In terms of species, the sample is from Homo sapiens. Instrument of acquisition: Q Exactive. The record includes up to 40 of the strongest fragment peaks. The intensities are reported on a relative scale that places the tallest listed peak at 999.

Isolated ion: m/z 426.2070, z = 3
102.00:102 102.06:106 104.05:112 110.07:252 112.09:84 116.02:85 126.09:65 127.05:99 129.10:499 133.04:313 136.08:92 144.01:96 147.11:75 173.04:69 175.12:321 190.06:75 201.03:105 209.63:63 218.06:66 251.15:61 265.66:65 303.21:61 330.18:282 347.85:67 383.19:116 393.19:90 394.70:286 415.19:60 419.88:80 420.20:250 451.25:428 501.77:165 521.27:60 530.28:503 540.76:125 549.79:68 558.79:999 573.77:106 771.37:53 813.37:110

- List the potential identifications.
  C(cam)GGTLEERAQR
Confidence: 0.99

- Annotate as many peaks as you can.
  - y1, 175.12
- y4²⁺, 265.66
- y5²⁺, 330.18
- y6²⁺, 394.70
- y7²⁺, 451.25
- y8²⁺, 501.77
- y9²⁺, 530.28
- y10²⁺, 558.79
- b2, 218.06
- y6-NH3, 771.37
- y9-H2O²⁺, 521.27
- y10-H2O²⁺, 549.79
- a1, 133.04
- a2, 190.06
- parent-H2O³⁺, 420.20
- int EER, 415.19
- imm. E, 102.06
- imm. R-NH3, 112.09

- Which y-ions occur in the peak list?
  y1, y4, y5, y6, y7, y8, y9 and y10.

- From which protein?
  Splicing factor 3A subunit 3 (SF3A3, Q12874), residues 274 to 284.